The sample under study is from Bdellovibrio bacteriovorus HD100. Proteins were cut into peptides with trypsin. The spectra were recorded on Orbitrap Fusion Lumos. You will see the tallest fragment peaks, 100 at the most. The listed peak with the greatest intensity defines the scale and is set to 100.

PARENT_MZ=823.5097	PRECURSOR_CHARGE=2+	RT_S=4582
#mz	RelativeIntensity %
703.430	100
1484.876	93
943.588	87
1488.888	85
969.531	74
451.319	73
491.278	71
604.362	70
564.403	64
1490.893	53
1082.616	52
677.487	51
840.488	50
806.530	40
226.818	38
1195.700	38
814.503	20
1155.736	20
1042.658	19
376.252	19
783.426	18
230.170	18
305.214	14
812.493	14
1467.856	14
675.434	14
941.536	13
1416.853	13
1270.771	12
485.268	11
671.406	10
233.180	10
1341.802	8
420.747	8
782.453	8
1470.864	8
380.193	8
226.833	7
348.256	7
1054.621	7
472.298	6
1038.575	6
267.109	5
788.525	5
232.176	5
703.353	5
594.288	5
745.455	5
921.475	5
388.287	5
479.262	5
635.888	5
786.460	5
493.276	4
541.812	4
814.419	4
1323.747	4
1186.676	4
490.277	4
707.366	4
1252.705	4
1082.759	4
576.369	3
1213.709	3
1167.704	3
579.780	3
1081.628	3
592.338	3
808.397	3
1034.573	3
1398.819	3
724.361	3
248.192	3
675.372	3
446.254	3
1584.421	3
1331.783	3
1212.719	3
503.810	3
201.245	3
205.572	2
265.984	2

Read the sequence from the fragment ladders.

The precursor is at m/z 823.5097, its charge is 2+, and its neutral mass is 1645.005 Da.

y series, read from the C-terminus, starting from water plus a proton (19.018):
y1 451.319: +432.301 = K(+304.21)
y2 564.403: +113.084 = L/I
y3 677.487: +113.084 = L/I
y4 806.530: +129.043 = E
y5 943.588: +137.058 = H
y6 1042.658: +99.070 = V
y7 1155.736: +113.078 = L/I
y8 1270.771: +115.035 = D
Gap from the last y ion to MH+: 375.24 = A with the terminal +304.21

b series, reading in from the N-terminus, initial value a proton (1.007):
b1 376.252: +375.245 = A with the terminal +304.21
b2 491.278: +115.026 = D
b3 604.362: +113.084 = L/I
b4 703.430: +99.068 = V
b5 840.488: +137.058 = H
b6 969.531: +129.043 = E
b7 1082.616: +113.085 = L/I
b8 1195.700: +113.084 = L/I
The last b ion falls 432.30 short of MH+ minus water, which corresponds to K(+304.21)

The assignment is (tmtpro)-ADLVHEILK(tmtpro), and calculation gives its mass as 1645.006 Da. Caveat: nothing in these steps tells L from I.

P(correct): 99%
Peak identities: 703.430 -> b4 | 943.588 -> y5 | 969.531 -> b6 | 451.319 -> y1 | 491.278 -> b2 | 604.362 -> b3 | 564.403 -> y2 | 1082.616 -> b7 | 677.487 -> y3 | 840.488 -> b5 | 806.530 -> y4 | 1195.700 -> b8 | 814.503 -> p-H2O++ | 1155.736 -> y7 | 1042.658 -> y6 | 376.252 -> b1 | 305.214 -> intact tag | 812.493 -> a5 | 675.434 -> a4 | 941.536 -> a6 | 1270.771 -> y8 | 485.268 -> b6++ | 420.747 -> b5++ | 380.193 -> int HEI | 348.256 -> a1 | 1054.621 -> a7 | 472.298 -> y5++ | 267.109 -> int HE | 788.525 -> y4-H2O | 479.262 -> int LVHE | 635.888 -> y8++ | 493.276 -> int HEIL | 541.812 -> b7++ | 576.369 -> a3 | 1167.704 -> a8